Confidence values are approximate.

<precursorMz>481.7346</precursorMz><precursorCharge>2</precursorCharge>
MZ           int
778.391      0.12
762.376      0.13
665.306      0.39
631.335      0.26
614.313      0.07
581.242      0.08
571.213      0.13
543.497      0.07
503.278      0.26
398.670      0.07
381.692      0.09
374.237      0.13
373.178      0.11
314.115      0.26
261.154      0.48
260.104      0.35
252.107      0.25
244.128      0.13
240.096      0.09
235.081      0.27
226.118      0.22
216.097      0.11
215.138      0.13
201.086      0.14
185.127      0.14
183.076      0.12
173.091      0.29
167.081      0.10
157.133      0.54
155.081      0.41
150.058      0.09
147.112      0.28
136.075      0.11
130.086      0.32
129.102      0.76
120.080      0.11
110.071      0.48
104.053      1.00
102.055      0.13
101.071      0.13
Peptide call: EAMQELNK (prob. 0.99)
Mods: none | Formula: C39H67N11O15S | Calculated mass: 961.4539 Da | Precursor mass error: +0.8 ppm | Protein: BMA-ALX-1 (Bma-alx-1, A0A0K0JIH7) | Position in protein: 41-48 | Species: Brugia malayi
Interpreted peaks: Imm-Q at 101.071; a1 at 102.055; Imm-M at 104.053; y1-18 at 129.102; y1-17 at 130.086; y1 at 147.112; a2 at 173.091; b2-18 at 183.076; b2 at 201.086; y2-17 at 244.128; MQ internal at 260.104; y2 at 261.154; b3-18 at 314.115; y6-17^2 at 373.178; y3 at 374.237; y6^2 at 381.692; y4 at 503.278; b5-18 at 571.213; y5-17 at 614.313; y5 at 631.335; y6 at 762.376

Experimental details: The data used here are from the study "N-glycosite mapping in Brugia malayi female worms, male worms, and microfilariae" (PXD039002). The sample was obtained from Brugia malayi. Experimental condition: material: whole worms; time: adult female; treatment: PNGase F deglycosylation in 18O water; extract: total tryptic peptides (no enrichment). Proteins were subjected to digestion with trypsin. Instrument used: Q Exactive. Fragmentation used: HCD.